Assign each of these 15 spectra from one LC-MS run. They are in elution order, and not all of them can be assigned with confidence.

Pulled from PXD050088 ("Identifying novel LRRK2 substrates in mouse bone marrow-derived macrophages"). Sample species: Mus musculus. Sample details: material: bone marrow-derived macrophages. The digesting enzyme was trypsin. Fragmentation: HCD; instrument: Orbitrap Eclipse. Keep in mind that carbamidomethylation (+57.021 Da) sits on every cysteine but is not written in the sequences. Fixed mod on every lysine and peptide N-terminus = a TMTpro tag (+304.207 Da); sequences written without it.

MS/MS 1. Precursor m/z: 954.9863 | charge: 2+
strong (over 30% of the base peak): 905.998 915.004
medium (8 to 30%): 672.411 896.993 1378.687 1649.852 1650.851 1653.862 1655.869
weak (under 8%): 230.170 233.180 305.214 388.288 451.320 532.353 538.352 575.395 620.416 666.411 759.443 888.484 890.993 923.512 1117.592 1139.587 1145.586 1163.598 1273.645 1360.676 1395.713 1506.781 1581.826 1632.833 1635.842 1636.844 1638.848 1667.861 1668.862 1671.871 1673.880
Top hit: ARAS[+79.9663]SEGAEQSK
Confidence: 95%
Fragment annotation: 305.214 whole tag; 451.320 y1; 532.353 b2; 538.352 y2; 575.395 a3; 666.411 y3; 672.411 b4-H3PO4; 759.443 b5-H3PO4; 888.484 b6-H3PO4; 905.998 prec-H3PO4 2+; 923.512 y6; 1139.587 y8; 1145.586 b9-H3PO4; 1273.645 b10-H3PO4; 1360.676 b11-H3PO4

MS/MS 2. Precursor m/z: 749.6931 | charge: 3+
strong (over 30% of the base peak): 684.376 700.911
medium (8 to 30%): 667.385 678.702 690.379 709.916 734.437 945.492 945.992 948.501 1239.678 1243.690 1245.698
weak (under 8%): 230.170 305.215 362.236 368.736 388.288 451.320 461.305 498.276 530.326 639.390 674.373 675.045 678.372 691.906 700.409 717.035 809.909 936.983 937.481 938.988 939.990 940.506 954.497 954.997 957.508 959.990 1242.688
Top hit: VRAAS[+79.9663]SES[+79.9663]SGDREK
Confidence: 20%
Close rivals: VRAASS[+79.9663]ES[+79.9663]SGDREK, 15%; VRAAS[+79.9663]S[+79.9663]ESSGDREK, 15%
Same sequence; the site is what is uncertain.
Fragment annotation (best match): 305.215 whole tag; 368.736 y3 2+; 451.320 y1; 498.276 y6 2+; 717.035 prec-H3PO4 3+

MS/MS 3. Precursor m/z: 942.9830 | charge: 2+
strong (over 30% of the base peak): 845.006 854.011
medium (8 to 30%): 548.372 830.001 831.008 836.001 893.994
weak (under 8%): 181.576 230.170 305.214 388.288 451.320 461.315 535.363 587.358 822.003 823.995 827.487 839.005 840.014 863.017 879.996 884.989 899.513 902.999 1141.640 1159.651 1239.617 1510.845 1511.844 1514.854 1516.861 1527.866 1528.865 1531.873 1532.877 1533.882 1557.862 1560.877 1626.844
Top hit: RGS[+79.9663]RS[+79.9663]SIEPK
Confidence: 40%
Close rivals: RGS[+79.9663]RSS[+79.9663]IEPK, 35%; RGSRS[+79.9663]S[+79.9663]IEPK, 15%
Same sequence; the site is what is uncertain.
Fragment annotation (best match): 305.214 whole tag; 451.320 y1; 461.315 b1; 548.372 y2; 587.358 b3-H3PO4; 893.994 prec-H3PO4 2+; 1239.617 b8-H3PO4

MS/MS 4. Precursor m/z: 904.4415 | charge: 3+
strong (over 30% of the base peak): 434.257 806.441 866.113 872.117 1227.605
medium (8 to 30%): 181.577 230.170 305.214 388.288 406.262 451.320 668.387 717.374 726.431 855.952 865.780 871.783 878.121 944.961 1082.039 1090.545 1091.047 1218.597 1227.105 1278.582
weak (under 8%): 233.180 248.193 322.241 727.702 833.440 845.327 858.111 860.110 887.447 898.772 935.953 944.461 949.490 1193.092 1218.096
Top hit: EPGEGGGTSSDRRLS[+79.9663]DSSTK
Confidence: 85%
Fragment annotation: 305.214 whole tag; 406.262 a1; 434.257 b1; 451.320 y1; 668.387 y9-H3PO4 2+; 717.374 b4; 726.431 y4; 871.783 prec-H3PO4 3+; 898.772 prec-NH3 3+; 944.461 b16-H3PO4 2+; 944.961 b16-H3PO4 2+ 13C; 1090.545 y19-H3PO4 2+; 1278.582 b11

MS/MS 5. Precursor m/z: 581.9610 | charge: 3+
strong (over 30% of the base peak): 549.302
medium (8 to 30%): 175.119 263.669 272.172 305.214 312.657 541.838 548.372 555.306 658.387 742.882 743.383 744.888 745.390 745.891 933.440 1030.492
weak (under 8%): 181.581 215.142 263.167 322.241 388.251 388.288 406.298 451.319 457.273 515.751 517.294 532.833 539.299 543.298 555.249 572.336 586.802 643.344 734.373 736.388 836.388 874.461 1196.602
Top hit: QGS[+79.9663]GRESPSLVSR
Confidence: 60%
Close rivals: QGSGRES[+79.9663]PSLVSR, 25%
Same sequence; the site is what is uncertain.
Fragment annotation (best match): 175.119 y1; 305.214 whole tag; 457.273 y4-NH3; 549.302 prec-H3PO4 3+; 586.802 b9-H3PO4 2+; 643.344 b10-H3PO4 2+; 658.387 y6; 736.388 b12-H3PO4 2+; 874.461 y8

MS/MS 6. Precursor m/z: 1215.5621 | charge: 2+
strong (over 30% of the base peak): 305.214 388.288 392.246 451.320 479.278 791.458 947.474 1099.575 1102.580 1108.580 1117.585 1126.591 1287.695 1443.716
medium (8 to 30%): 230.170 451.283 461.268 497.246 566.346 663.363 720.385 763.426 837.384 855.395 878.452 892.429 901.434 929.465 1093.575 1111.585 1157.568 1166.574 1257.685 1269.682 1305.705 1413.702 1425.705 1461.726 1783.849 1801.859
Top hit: SSPSGASS[+79.9663]PRSSS[+79.9663]PQDK
Confidence: 65%
Close rivals: SSPSGASS[+79.9663]PRS[+79.9663]SSPQDK, 20%; SSPSGASS[+79.9663]PRSS[+79.9663]SPQDK, 10%
Same sequence; the site is what is uncertain.
Fragment annotation (best match): 305.214 whole tag; 392.246 b1; 451.283 a2; 451.320 y1; 461.268 b2-H2O; 479.278 b2; 566.346 y2; 663.363 b4; 720.385 b5; 791.458 y4; 878.452 b7; 947.474 b8-H3PO4; 1166.574 prec-H3PO4 2+; 1287.695 y9-H3PO4

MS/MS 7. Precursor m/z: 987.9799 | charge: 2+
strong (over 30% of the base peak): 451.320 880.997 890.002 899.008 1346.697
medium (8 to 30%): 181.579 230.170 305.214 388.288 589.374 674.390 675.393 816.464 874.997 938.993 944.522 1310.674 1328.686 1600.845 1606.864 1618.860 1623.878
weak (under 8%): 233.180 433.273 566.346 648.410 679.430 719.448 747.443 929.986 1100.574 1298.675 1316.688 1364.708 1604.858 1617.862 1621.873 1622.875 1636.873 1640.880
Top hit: QRSAS[+79.9663]QSS[+79.9663]LDK
Confidence: 50%
Close rivals: QRSAS[+79.9663]QS[+79.9663]SLDK, 35%; QRSASQS[+79.9663]S[+79.9663]LDK, 10%
Same sequence; the site is what is uncertain.
Fragment annotation (best match): 305.214 whole tag; 433.273 b1; 451.320 y1; 566.346 y2; 589.374 b2; 648.410 a3; 679.430 y3; 719.448 a4; 747.443 b4; 816.464 b5-H3PO4; 938.993 prec-H3PO4 2+; 944.522 b6-H3PO4

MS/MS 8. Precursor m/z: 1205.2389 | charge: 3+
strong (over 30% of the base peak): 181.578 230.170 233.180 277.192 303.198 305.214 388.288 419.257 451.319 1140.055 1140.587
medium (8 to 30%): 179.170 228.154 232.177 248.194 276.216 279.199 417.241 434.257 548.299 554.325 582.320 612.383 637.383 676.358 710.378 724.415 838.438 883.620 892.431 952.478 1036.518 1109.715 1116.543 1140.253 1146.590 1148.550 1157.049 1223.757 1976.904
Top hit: ENQSEGKGS[+79.9663]DS[+79.9663]DSEGDNPEKK
Confidence: 30%
Close rivals: ENQSEGKGS[+79.9663]DSDS[+79.9663]EGDNPEKK, 25%; ENQSEGKGSDS[+79.9663]DS[+79.9663]EGDNPEKK, 25%
Same sequence; the site is what is uncertain.
Fragment annotation (best match): 305.214 whole tag; 434.257 b1; 451.319 y1; 548.299 b2; 612.383 y5 2+; 676.358 b3; 883.620 y2; 892.431 b5; 1109.715 y4; 1223.757 y5

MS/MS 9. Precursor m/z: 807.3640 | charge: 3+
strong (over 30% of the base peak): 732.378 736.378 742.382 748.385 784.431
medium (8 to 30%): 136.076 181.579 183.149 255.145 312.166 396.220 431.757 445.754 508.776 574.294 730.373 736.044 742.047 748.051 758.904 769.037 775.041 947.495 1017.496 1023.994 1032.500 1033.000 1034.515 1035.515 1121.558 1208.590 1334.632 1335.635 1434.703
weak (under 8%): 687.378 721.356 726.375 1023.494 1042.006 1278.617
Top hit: S[+79.9663]RSSSVGS[+79.9663]SSSYPISSAGPR
Confidence: 35%
Close rivals: SRSSS[+79.9663]VGS[+79.9663]SSSYPISSAGPR, 25%; SRSS[+79.9663]SVGS[+79.9663]SSSYPISSAGPR, 15%; SRS[+79.9663]SSVGS[+79.9663]SSSYPISSAGPR, 10%
Same sequence; the site is what is uncertain.
Fragment annotation (best match): 136.076 Y immonium; 255.145 y2-NH3; 312.166 y3-NH3; 396.220 b5-H3PO4 2+; 445.754 b6-H3PO4 2+; 574.294 y6; 687.378 y7; 784.431 y8; 947.495 y9; 1017.496 y10-NH3; 1121.558 y11; 1208.590 y12; 1334.632 y14-H3PO4; 1335.635 y14-H3PO4 13C

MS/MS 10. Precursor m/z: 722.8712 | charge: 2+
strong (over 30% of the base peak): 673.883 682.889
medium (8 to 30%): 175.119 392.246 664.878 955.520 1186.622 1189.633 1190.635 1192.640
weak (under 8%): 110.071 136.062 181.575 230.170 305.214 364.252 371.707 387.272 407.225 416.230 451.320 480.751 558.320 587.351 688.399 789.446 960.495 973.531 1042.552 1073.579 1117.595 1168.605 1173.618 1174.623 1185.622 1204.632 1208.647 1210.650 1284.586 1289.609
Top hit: SPS[+79.9663]TTAELVR
Confidence: 70%
Close rivals: S[+79.9663]PSTTAELVR, 25%
Same sequence; the site is what is uncertain.
Fragment annotation (best match): 175.119 y1; 305.214 whole tag; 364.252 a1; 387.272 y3; 392.246 b1; 558.320 b3-H3PO4; 587.351 y5; 673.883 prec-H3PO4 2+; 688.399 y6; 789.446 y7; 955.520 y9-H3PO4; 960.495 b7-H3PO4; 1073.579 b8-H3PO4

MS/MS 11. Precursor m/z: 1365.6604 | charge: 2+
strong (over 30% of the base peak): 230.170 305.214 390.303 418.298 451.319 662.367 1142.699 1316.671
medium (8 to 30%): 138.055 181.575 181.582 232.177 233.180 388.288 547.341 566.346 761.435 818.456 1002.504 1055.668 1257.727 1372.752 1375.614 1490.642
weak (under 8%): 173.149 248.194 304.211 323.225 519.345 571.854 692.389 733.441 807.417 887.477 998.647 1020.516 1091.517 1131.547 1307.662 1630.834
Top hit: IEDVGS[+79.9663]DEEDDSGKDK
Confidence: 99%
Fragment annotation: 305.214 whole tag; 390.303 a1; 418.298 b1; 451.319 y1; 519.345 a2; 547.341 b2; 566.346 y2; 662.367 b3; 692.389 int. DSGK; 733.441 a4; 761.435 b4; 807.417 y9-NH3 2+; 818.456 b5; 887.477 b6-H3PO4; 998.647 y3; 1002.504 b7-H3PO4; 1055.668 y4; 1091.517 b15-H3PO4 2+; 1131.547 b8-H3PO4; 1142.699 y5; 1257.727 y6; 1316.671 prec-H3PO4 2+; 1372.752 y7; 1375.614 b10-H3PO4; 1490.642 b11-H3PO4; 1630.834 y9

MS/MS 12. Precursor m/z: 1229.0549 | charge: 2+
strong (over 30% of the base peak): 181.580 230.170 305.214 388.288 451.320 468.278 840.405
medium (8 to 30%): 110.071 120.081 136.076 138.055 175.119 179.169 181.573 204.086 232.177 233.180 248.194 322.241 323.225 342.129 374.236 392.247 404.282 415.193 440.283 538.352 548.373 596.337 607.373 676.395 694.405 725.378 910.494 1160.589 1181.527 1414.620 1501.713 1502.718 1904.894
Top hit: YQEDPEDSYFSSS[+79.9663]SK
Confidence: 80%
Close rivals: YQEDPEDSYFSS[+79.9663]SSK, 10%
Same sequence; the site is what is uncertain.
Fragment annotation (best match): 120.081 F immonium; 136.076 Y immonium; 305.214 whole tag; 342.129 int. EDP; 440.283 a1; 451.320 y1; 468.278 b1; 538.352 y2; 596.337 b2; 607.373 y3-H3PO4; 694.405 y4-H3PO4; 725.378 b3; 840.405 b4; 1181.527 b7

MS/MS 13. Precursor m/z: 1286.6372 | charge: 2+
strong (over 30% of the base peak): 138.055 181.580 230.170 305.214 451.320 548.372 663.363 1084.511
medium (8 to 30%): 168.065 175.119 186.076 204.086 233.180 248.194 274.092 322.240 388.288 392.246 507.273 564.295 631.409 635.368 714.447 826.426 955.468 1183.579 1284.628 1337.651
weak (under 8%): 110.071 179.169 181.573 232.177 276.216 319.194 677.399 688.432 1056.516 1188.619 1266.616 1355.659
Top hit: SDGVYEEVTATASQTT[+79.9663]PK
Confidence: 95%
Fragment annotation: 305.214 whole tag; 392.246 b1; 451.320 y1; 507.273 b2; 548.372 y2; 564.295 b3; 631.409 y3-H3PO4; 635.368 a4; 663.363 b4; 826.426 b5; 955.468 b6; 1056.516 a7; 1084.511 b7; 1183.579 b8; 1266.616 b9-H2O; 1284.628 b9; 1337.651 b10-H2O; 1355.659 b10

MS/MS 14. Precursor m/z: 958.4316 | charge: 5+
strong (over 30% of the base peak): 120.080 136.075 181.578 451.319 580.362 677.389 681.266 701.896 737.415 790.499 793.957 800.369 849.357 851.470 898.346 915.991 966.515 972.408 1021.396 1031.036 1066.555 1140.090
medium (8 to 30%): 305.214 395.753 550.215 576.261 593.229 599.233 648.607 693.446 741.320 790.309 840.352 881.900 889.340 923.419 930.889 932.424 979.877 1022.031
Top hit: RTDST[+79.9663]HS[+79.9663]SNESEYTFSSEFAETEDIAPRTEEPIEK
Confidence: 35%
Close rivals: RTDS[+79.9663]T[+79.9663]HSSNESEYTFSSEFAETEDIAPRTEEPIEK, 30%; RTDS[+79.9663]THS[+79.9663]SNESEYTFSSEFAETEDIAPRTEEPIEK, 25%
Same sequence; the site is what is uncertain.
Fragment annotation (best match): 120.080 F immonium; 136.075 Y immonium; 305.214 whole tag; 395.753 y4 2+; 451.319 y1; 576.261 b7-H3PO4 2+; 580.362 y2; 599.233 b12 3+; 677.389 b3; 693.446 y3; 701.896 y9 2+; 737.415 y10 2+; 741.320 b10-H3PO4 2+; 790.309 b10 2+; 790.499 y4; 793.957 y11 2+; 849.357 b12-H3PO4 2+; 851.470 y12 2+; 889.340 b12-H2O 2+; 898.346 b12 2+; 915.991 y13 2+; 930.889 b13-H3PO4 2+; 966.515 y14 2+; 979.877 b13 2+; 1021.396 b14-H2O 2+; 1022.031 y15-H2O 2+; 1031.036 y15 2+; 1066.555 y16 2+; 1140.090 y17 2+

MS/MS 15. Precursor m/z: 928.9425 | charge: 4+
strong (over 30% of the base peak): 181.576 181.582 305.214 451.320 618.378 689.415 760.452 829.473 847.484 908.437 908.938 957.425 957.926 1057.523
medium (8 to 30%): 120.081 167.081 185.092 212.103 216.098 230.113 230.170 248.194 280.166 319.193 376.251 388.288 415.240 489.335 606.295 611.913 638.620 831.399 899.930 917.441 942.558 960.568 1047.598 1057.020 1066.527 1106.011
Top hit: ALEAASLSQQTPS[+79.9663]LPGS[+79.9663]DSEEEEEVGRK
Confidence: 25%
Close rivals: ALEAASLSQQTPS[+79.9663]LPGSDS[+79.9663]EEEEEVGRK, 20%; ALEAASLSQQTPSLPGS[+79.9663]DS[+79.9663]EEEEEVGRK, 20%; ALEAASLSQQT[+79.9663]PSLPGS[+79.9663]DSEEEEEVGRK, 15%
Same sequence; the site is what is uncertain.
Fragment annotation (best match): 212.103 int. QT-H2O; 216.098 int. SQ; 230.113 int. QT; 305.214 whole tag; 376.251 b1; 451.320 y1; 489.335 b2; 618.378 b3; 689.415 b4; 760.452 b5; 829.473 b6-H2O; 847.484 b6; 917.441 y14-H3PO4 2+; 942.558 b7-H2O; 957.425 y14-H2O 2+; 957.926 y14-NH3 2+; 960.568 b7; 1047.598 b8; 1106.011 y17-H3PO4 2+